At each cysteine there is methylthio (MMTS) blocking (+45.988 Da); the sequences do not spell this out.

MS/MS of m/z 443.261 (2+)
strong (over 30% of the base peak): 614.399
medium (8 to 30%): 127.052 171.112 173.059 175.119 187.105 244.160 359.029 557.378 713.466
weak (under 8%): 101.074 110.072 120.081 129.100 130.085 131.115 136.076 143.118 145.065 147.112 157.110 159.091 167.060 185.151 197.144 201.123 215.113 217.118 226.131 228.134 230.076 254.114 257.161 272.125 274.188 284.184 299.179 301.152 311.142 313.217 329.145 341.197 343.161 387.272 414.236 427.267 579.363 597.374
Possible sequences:
#1 GDVGLGLVR, probability 99%
PTMs: none | Chemical formula: C38H68N12O12 | Backbone bonds with an ion: 6 of 8 | Protein match: Staphylococcal nuclease domain-containing protein 1 (Q90XD9) | Protein positions: 653-661 | Taxon: Gallus gallus | Precursor neutral mass: 884.507 Da | Order taken from the database: G1-D2, L5-G6
Peak assignments: 143.118 [GL-CO internal] | 157.110 [y1-H2O] | 171.112 [GL internal] | 175.119 [y1] | 228.134 [GLG internal] | 254.114 [b3-H2O] | 257.161 [y2-NH3] | 272.125 [b3] | 274.188 [y2] | 301.152 [a4] | 329.145 [b4] | 387.272 [y3] | 427.267 [y4-NH3] | 557.378 [y5] | 597.374 [y6-NH3] | 614.399 [y6] | 713.466 [y7]

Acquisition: Origin (species): Gallus gallus. Experimental condition: strain: specific-pathogen-free White Leghorn; material: spleen; time: 4 days post-infection. The peptides result from digestion with trypsin. The mass spectrometer used for acquisition was Q Exactive.